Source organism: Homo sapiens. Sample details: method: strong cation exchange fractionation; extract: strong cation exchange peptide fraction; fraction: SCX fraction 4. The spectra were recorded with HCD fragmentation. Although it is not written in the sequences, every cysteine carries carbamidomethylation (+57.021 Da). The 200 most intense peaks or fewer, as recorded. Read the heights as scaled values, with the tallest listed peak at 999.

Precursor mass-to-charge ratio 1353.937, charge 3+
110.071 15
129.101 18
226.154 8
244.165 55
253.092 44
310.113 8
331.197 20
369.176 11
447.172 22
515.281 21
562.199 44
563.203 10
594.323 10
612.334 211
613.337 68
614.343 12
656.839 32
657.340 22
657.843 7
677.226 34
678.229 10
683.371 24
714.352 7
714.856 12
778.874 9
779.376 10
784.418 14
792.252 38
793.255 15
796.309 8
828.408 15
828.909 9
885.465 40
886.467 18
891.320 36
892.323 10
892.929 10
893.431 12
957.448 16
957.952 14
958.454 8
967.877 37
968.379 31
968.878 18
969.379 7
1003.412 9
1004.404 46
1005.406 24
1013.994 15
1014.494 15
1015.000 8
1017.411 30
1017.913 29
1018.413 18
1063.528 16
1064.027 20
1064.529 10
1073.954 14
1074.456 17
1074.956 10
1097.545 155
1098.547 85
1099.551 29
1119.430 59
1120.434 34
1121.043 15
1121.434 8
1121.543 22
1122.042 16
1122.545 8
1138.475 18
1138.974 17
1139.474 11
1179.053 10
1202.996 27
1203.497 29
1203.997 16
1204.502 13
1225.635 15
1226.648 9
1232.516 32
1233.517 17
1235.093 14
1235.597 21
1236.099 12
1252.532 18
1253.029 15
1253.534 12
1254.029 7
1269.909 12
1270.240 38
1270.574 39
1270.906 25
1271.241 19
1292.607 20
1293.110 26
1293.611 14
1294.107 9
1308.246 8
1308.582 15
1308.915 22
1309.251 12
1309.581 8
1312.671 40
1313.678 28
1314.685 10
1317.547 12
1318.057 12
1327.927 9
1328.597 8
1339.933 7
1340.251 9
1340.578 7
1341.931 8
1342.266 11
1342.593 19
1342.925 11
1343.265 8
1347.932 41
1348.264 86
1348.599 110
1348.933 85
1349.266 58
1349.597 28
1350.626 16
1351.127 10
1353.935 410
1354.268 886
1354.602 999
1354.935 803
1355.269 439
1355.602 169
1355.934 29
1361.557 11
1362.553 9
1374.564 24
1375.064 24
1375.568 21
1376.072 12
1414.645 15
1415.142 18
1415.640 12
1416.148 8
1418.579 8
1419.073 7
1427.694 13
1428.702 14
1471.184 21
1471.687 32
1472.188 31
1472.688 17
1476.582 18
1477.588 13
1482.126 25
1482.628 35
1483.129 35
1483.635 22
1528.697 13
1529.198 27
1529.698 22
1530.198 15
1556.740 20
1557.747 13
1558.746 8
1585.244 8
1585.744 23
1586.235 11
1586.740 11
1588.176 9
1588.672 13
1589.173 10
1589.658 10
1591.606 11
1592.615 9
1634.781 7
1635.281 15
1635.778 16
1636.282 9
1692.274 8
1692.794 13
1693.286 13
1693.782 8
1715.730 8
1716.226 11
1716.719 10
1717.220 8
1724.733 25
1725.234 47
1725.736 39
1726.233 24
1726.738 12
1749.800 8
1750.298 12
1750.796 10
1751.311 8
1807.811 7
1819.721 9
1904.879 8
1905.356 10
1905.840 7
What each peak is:
y(2) +PK 244.165
y(3) +S 331.197
y(5) +PS 515.281
y(6) +P 612.334
y(7) +A 683.371
y(8) +T 784.418
y(9) +T 885.465
y(11) +PD 1097.545
y(12) +K 1225.635
y(13) +S 1312.671
y(13)^2+ 656.839
y(14) +D 1427.694
y(14)^2+ 714.352
y(15) +E 1556.740
y(15)^2+ 778.874
y(16)^2+ +V 828.408
y(17)^2+ +E 892.929
y(18)^2+ +E 957.448
y(19)^2+ +I 1013.994
y(20)^2+ +V 1063.528
y(21)^2+ +D 1121.043
y(23)^2+ +LD 1235.093
y(24)^2+ +D 1292.607
y(26)^2+ +ED 1414.645
y(27)^2+ +I 1471.184
y(28)^2+ +D 1528.697
y(29)^2+ +I 1585.244
y(30)^2+ +V 1634.781
y(31)^2+ +D 1692.274
y(32)^2+ +D 1749.800
y(35)^3+ +GHD 1269.909
y(36)^3+ +D 1308.246
b(2) +HD 253.092
b(3) +G 310.113
b(4) +H 447.172
b(5) +D 562.199
b(6) +D 677.226
b(7) +D 792.252
b(8) +V 891.320
b(9) +I 1004.404
b(10) +D 1119.430
b(11) +I 1232.516
b(12) +E 1361.557
b(13) +D 1476.582
b(14) +D 1591.606
b(14)^2+ 796.309
b(16) +LD 1819.721
b(17)^2+ +D 967.877
b(18)^2+ +V 1017.411
b(19)^2+ +I 1073.954
b(20)^2+ +E 1138.475
b(21)^2+ +E 1202.996
b(22)^2+ +V 1252.532
b(24)^2+ +ED 1374.564
b(26)^2+ +SK 1482.126
b(28)^2+ +PD 1588.176
b(31)^2+ +TTA 1724.733
y(1)-H2O 129.101
y(2)-H2O 226.154
y(6)-H2O 594.323
b(31)-H2O^2+ 1715.730
parent-H2O^3+ 1347.932
parent^3+ 1353.935
internal PPSS 369.176
Imm-H 110.071
b(5) isotope 563.203
y(6) isotope 613.337
y(6) 2nd isotope 614.343
y(13)^2+ isotope 657.340
y(13)^2+ 2nd isotope 657.843
b(6) isotope 678.229
y(14)^2+ isotope 714.856
y(15)^2+ isotope 779.376
b(7) isotope 793.255
y(16)^2+ isotope 828.909
y(9) isotope 886.467
b(8) isotope 892.323
y(17)^2+ isotope 893.431
y(18)^2+ isotope 957.952
y(18)^2+ 2nd isotope 958.454
b(17)^2+ isotope 968.379
b(17)^2+ 2nd isotope 968.878
b(17)^2+ 3rd isotope 969.379
b(9) isotope 1005.406
y(19)^2+ isotope 1014.494
y(19)^2+ 2nd isotope 1015.000
b(18)^2+ isotope 1017.913
b(18)^2+ 2nd isotope 1018.413
y(20)^2+ isotope 1064.027
y(20)^2+ 2nd isotope 1064.529
b(19)^2+ isotope 1074.456
b(19)^2+ 2nd isotope 1074.956
y(11) isotope 1098.547
y(11) 2nd isotope 1099.551
b(10) isotope 1120.434
b(10) 2nd isotope 1121.434
y(21)^2+ isotope 1121.543
y(21)^2+ 2nd isotope 1122.042
y(21)^2+ 3rd isotope 1122.545
b(20)^2+ isotope 1138.974
b(20)^2+ 2nd isotope 1139.474
b(21)^2+ isotope 1203.497
b(21)^2+ 2nd isotope 1203.997
b(21)^2+ 3rd isotope 1204.502
y(12) isotope 1226.648
b(11) isotope 1233.517
y(23)^2+ isotope 1235.597
y(23)^2+ 2nd isotope 1236.099
b(22)^2+ isotope 1253.029
b(22)^2+ 2nd isotope 1253.534
b(22)^2+ 3rd isotope 1254.029
y(35)^3+ isotope 1270.240
y(35)^3+ 2nd isotope 1270.574
y(35)^3+ 3rd isotope 1270.906
y(24)^2+ isotope 1293.110
y(24)^2+ 2nd isotope 1293.611
y(24)^2+ 3rd isotope 1294.107
y(36)^3+ isotope 1308.582
y(36)^3+ 2nd isotope 1308.915
y(36)^3+ 3rd isotope 1309.251
y(13) isotope 1313.678
y(13) 2nd isotope 1314.685
parent-H2O^3+ isotope 1348.264
parent-H2O^3+ 2nd isotope 1348.599
parent-H2O^3+ 3rd isotope 1348.933
parent^3+ isotope 1354.268
parent^3+ 2nd isotope 1354.602
parent^3+ 3rd isotope 1354.935
b(12) isotope 1362.553
b(24)^2+ isotope 1375.064
b(24)^2+ 2nd isotope 1375.568
b(24)^2+ 3rd isotope 1376.072
y(26)^2+ isotope 1415.142
y(26)^2+ 2nd isotope 1415.640
y(26)^2+ 3rd isotope 1416.148
y(14) isotope 1428.702
y(27)^2+ isotope 1471.687
y(27)^2+ 2nd isotope 1472.188
y(27)^2+ 3rd isotope 1472.688
b(13) isotope 1477.588
b(26)^2+ isotope 1482.628
b(26)^2+ 2nd isotope 1483.129
b(26)^2+ 3rd isotope 1483.635
y(28)^2+ isotope 1529.198
y(28)^2+ 2nd isotope 1529.698
y(28)^2+ 3rd isotope 1530.198
y(15) isotope 1557.747
y(15) 2nd isotope 1558.746
y(29)^2+ isotope 1585.744
y(29)^2+ 2nd isotope 1586.235
y(29)^2+ 3rd isotope 1586.740
b(28)^2+ isotope 1588.672
b(28)^2+ 2nd isotope 1589.173
b(14) isotope 1592.615
y(30)^2+ isotope 1635.281
y(30)^2+ 2nd isotope 1635.778
y(30)^2+ 3rd isotope 1636.282
b(31)-H2O^2+ isotope 1716.226
b(31)-H2O^2+ 2nd isotope 1716.719
b(31)-H2O^2+ 3rd isotope 1717.220
b(31)^2+ isotope 1725.234
b(31)^2+ 2nd isotope 1725.736
b(31)^2+ 3rd isotope 1726.233
y(32)^2+ isotope 1750.298
y(32)^2+ 2nd isotope 1750.796
y(32)^2+ 3rd isotope 1751.311
Call: HDGHDDDVIDIEDDLDDVIEEVEDSKPDTTAPPSSPK
Confidence: 99%
Other candidates: none
Modified residues: none | Formula: C169H259N43O73 | Monoisotopic mass: 4058.7876 Da | Source protein: Calnexin (CANX, P27824) | Residues: 21-57